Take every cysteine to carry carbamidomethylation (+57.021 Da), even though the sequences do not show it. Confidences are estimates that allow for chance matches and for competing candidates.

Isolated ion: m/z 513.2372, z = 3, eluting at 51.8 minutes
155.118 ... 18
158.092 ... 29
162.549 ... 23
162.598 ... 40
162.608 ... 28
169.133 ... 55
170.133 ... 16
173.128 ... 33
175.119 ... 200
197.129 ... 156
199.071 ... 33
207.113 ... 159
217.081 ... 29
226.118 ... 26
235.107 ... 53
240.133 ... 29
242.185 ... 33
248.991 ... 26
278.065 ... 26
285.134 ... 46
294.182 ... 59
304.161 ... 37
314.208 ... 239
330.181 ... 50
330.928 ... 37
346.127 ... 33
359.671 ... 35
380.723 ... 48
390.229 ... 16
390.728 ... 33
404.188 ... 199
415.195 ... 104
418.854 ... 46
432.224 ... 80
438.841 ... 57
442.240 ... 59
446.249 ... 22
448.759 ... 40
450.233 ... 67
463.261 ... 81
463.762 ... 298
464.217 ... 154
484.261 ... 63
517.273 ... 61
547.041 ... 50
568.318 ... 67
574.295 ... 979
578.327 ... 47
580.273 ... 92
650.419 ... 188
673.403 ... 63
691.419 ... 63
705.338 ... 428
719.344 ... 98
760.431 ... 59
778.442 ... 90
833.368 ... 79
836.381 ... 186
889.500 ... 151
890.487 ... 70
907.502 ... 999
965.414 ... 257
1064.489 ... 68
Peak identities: 175.119 y1, 404.188 y3, 517.273 y4, 574.295 y5, 705.338 y6, 836.381 y7, 965.414 y8, 1064.489 y9, 217.081 b2, 346.127 b3, 833.368 b7, 158.092 y1-NH3, 199.071 b2-H2O
Best match: TN[Deamidated]EKVEMMGLNDR
Chance of being right: 98%
Modified residues: deamidation on N2
Formula: C61H104N18O24S2
Precursor error: -0.9 ppm
Backbone bonds with an ion: 10 of 12
Precursor neutral mass: 1536.690 Da
Stretches of unproven order: T1-N2, N11-D12

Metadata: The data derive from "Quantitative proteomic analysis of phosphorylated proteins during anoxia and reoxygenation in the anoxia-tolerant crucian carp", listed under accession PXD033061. Material from Carassius carassius was analysed. Experimental condition: material: brain; extract: phosphopeptides (TiO2 enrichment). Enzyme used for proteolysis: trypsin. Spectrometer: Q Exactive.